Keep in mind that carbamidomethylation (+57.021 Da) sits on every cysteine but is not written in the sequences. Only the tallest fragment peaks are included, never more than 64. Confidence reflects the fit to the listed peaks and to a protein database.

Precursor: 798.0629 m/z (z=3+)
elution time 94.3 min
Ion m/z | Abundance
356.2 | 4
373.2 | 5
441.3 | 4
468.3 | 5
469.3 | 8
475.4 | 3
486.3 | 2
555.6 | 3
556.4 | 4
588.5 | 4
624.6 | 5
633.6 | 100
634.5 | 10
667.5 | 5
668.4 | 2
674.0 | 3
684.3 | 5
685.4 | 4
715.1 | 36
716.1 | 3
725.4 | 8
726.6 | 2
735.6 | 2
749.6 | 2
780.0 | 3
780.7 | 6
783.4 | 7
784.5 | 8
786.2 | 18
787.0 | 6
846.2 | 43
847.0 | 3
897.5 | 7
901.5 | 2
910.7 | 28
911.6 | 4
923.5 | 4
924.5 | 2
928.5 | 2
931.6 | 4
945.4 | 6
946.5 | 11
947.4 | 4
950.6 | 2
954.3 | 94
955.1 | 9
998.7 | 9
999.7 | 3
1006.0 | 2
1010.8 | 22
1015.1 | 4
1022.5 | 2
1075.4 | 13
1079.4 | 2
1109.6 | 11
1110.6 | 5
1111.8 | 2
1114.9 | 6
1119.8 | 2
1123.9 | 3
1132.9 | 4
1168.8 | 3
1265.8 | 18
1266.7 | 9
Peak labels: 633.6 [y12^2+] | 954.3 [y17^2+] | 846.2 [y15^2+] | 715.1 [y13^2+] | 910.7 [y16^2+] | 1010.8 [y18^2+] | 1265.8 [y12] | 1075.4 [y19^2+] | 1109.6 [b9-18] | 946.5 [b8-18] | 998.7 [y9] | 1266.7 [y12 M+1] | 469.3 [b4-17] | 725.4 [y6] | 783.4 [b7-18] | 897.5 [y8] | 468.3 [b4-18] | 373.2 [b3] | 684.3 [b6-18] | 1132.9 [y20^2+] | 588.5 [y5] | 356.2 [b3-17] | 999.7 [y9 M+1] | 475.4 [y4] | 1168.8 [y11] | 486.3 [b4] | 726.6 [y6 M+1]
Rank 1: QDEISEVYYPGLTATHLEQAK, probability 75%; or QDEISEVYYPGLTTAHLEQAK, probability 15%
Observed mass: 2391.167 Da

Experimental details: The sample under study is from Staphylococcus aureus subsp. aureus str. Newman. The sample was digested using trypsin. Fragmented using CID. The fragment scans are low resolution (about ±0.5 m/z).